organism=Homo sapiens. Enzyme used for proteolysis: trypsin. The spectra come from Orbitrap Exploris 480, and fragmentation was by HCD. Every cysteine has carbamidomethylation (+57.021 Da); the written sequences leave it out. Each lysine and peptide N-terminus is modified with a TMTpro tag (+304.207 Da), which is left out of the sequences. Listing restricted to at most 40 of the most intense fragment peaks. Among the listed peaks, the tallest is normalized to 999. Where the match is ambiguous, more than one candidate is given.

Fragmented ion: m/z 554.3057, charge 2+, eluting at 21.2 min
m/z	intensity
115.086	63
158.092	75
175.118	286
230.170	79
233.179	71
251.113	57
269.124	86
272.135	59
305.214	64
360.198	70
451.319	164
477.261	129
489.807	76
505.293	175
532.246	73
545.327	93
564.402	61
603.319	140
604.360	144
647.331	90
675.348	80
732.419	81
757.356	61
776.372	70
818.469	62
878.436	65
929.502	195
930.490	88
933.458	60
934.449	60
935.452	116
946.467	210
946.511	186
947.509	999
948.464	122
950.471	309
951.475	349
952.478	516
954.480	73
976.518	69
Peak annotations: 175.118 -> y1 +R, 603.319 -> y5, 505.293 -> b2 +AE, 604.360 -> b3 +V, 732.419 -> b4 +Q, 158.092 -> y1-17, 272.135 -> y2-17, 305.214 -> tag ion
Candidates: {"AEVQSNR": "fairly confident, 95%"}
Modifications: only the fixed ones
Elemental formula: C39[13C]7H79N13[15N]2O16
Calculated monoisotopic mass: 1106.6005 Da
Error: -3.3 ppm
Intensity explained: 18%
Bond coverage: 4 of 6
Precursor neutral mass: 1106.597 Da
Order not fixed by the main ion series: A1-E2, S5-N6